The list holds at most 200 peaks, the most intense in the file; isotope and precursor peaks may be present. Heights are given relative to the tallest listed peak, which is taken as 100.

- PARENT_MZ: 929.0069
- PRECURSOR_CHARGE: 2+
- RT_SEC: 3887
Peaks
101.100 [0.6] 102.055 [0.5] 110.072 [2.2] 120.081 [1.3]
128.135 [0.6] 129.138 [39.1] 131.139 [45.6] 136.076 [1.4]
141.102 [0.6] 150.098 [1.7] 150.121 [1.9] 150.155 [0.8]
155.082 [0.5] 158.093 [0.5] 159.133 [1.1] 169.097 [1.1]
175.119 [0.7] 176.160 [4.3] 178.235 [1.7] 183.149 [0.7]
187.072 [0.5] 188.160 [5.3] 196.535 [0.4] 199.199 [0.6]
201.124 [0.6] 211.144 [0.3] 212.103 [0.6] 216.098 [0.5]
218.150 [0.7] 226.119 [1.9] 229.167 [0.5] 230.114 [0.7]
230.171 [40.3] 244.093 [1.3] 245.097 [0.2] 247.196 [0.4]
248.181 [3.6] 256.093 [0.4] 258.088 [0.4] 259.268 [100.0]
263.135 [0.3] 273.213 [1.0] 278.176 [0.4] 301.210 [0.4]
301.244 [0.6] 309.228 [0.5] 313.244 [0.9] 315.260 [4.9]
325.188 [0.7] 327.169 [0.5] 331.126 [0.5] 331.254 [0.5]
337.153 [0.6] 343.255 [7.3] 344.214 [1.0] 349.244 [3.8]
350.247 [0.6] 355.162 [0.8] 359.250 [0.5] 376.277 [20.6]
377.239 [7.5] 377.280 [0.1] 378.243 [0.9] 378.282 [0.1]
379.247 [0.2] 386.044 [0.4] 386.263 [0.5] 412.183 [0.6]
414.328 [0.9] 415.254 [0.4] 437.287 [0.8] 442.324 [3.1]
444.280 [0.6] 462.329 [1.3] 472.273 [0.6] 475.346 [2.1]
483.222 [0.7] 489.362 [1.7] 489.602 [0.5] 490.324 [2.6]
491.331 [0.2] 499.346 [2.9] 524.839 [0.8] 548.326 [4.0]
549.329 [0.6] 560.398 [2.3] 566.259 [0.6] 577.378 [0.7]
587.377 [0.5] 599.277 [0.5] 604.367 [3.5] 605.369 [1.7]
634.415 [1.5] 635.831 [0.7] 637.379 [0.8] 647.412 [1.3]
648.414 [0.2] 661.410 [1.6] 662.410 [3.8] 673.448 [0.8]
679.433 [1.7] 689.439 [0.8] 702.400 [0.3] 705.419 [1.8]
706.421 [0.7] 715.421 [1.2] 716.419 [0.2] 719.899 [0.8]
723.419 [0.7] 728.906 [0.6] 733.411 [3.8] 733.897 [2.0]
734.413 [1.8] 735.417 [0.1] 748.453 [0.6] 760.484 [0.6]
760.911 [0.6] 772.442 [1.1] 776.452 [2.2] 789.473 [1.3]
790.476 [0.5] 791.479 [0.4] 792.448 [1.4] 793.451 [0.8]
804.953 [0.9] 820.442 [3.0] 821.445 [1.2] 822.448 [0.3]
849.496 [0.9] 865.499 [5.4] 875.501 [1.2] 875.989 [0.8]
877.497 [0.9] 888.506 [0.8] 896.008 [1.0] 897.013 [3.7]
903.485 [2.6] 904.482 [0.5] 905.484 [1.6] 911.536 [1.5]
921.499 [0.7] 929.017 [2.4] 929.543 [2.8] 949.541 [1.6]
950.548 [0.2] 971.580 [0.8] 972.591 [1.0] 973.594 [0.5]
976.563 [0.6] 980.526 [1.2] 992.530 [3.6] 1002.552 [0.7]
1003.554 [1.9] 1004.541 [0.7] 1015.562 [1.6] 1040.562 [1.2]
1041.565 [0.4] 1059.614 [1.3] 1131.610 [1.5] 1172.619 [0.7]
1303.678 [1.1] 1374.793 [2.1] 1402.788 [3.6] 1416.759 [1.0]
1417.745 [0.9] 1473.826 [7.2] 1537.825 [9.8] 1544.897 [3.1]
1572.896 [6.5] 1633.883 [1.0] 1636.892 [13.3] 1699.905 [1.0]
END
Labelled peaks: 376.277 y1, 475.346 y2, 679.433 y4, 865.499 y6, 980.526 y7, 343.255 b1, 442.324 b2, 499.346 b3, 662.410 b4, 776.452 b5, 877.497 b6, 992.530 b7, 359.250 y1-17, 315.260 a1, 414.328 a2, 634.415 a4, 748.453 a5, 929.017 parent^2, 102.055 imm(E), 120.081 imm(F), 136.076 imm(Y), 230.171 tag ion, 128.135 tag reporter, 129.138 tag reporter, 131.139 tag reporter, 377.280 y1 13C, 378.282 y1 13C2
Candidates, best first:
1) (tmt)-LVGYNTDGEGFVK(tmt) - probable
Modifications: a TMT 6/10/11-plex tag on the N-terminus and a TMT 6/10/11-plex tag on K13 | Chemical formula: C79[13C]8H135N17[15N]2O25 | Calculated monoisotopic mass: 1856.0086 Da | Error: -5.0 ppm | Share of listed intensity explained: 39% | Bond coverage: 10 of 12 | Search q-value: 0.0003 | Protein match: Shikimate dehydrogenase (NADP(+)) (aroE, P54374) | Position in protein: 96-108
Probably co-isolated: (tmt)-FLNESM(ox)VQLGDK(tmt)/2 at m/z 928.01, with 490.324 b2, 548.326 y3, 604.367 b3, 661.410 y4, 733.411 b4, 789.473 y5, 820.442 b5

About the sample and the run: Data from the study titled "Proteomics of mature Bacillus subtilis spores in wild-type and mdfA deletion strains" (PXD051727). Derived from Bacillus subtilis PY79. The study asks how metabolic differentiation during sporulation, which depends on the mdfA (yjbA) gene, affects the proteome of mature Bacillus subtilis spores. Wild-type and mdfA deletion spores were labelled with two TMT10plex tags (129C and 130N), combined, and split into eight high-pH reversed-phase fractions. The sample: strain: PY79; material: mature spores; extract: high pH reversed-phase peptide fraction; fraction: 4. Protease used: trypsin. Spectra were acquired on Orbitrap Fusion.